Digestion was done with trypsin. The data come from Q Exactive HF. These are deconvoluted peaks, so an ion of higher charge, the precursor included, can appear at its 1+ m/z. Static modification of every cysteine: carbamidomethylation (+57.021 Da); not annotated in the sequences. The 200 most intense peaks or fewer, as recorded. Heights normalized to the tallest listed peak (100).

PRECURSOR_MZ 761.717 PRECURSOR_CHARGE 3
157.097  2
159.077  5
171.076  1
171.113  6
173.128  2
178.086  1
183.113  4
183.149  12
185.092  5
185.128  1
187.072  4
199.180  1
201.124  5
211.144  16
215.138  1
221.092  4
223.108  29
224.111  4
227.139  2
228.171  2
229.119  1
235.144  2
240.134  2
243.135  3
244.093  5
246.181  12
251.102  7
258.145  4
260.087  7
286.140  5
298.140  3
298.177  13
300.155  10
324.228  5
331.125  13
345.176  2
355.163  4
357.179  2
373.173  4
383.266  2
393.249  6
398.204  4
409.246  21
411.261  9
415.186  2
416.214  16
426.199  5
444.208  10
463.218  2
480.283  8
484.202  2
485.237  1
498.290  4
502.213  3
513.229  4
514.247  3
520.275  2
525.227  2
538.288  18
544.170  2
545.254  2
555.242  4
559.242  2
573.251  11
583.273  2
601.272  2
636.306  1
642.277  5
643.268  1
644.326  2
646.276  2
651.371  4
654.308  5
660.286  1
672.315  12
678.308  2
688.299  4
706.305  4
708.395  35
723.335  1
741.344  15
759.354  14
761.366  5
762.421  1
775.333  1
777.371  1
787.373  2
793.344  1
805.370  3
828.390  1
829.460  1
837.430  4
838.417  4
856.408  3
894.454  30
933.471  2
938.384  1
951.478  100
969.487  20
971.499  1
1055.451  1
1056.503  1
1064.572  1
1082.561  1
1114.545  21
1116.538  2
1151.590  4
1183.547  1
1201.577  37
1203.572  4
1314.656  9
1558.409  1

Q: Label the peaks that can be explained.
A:
  157.10 SP-CO internal
  159.08 b2
  171.11 GI internal
  173.13 IS-CO internal
  183.11 IS-H2O internal
  183.15 PL-CO internal
  185.09 SP internal
  187.07 GE internal
  201.12 IS internal
  211.14 PL internal
  215.14 IE-CO internal
  221.09 YG internal
  223.11 SY-CO internal
  224.11 SY-CO internal 13C
  228.17 y2-H2O
  229.12 EV internal
  243.14 IE internal
  244.09 GGE internal
  246.18 y2
  251.10 SY internal
  260.09 SDG internal
  286.14 DGI internal
  298.18 SPL internal
  300.16 GIE internal
  324.23 PLI internal
  331.13 b4
  357.18 GEGL internal
  373.17 SDGI internal
  409.25 y3
  411.26 SPLI internal
  415.19 DGIE internal
  416.21 a5
  426.20 b5-H2O
  444.21 b5
  463.22 GLEY internal
  520.28 y4-H2O
  538.29 y4
  545.25 a6
  555.24 b6-H2O
  573.25 b6
  644.33 a7
  651.37 y5
  654.31 b7-H2O
  672.32 b7
  708.40 y6
  741.34 b8-H2O
  759.35 b8
  837.43 y7
  856.41 b9
  894.45 y8
  933.47 y9-H2O
  951.48 y9
  969.49 b10
  1064.57 b11-H2O
  1082.56 b11
  1114.55 y10
  1151.59 b12-H2O
  1183.55 y11-H2O
  1201.58 y11
  1314.66 y12

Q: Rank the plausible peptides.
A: ASDGIEVSPLISYGGEGLEYVK
Estimated confidence: very strong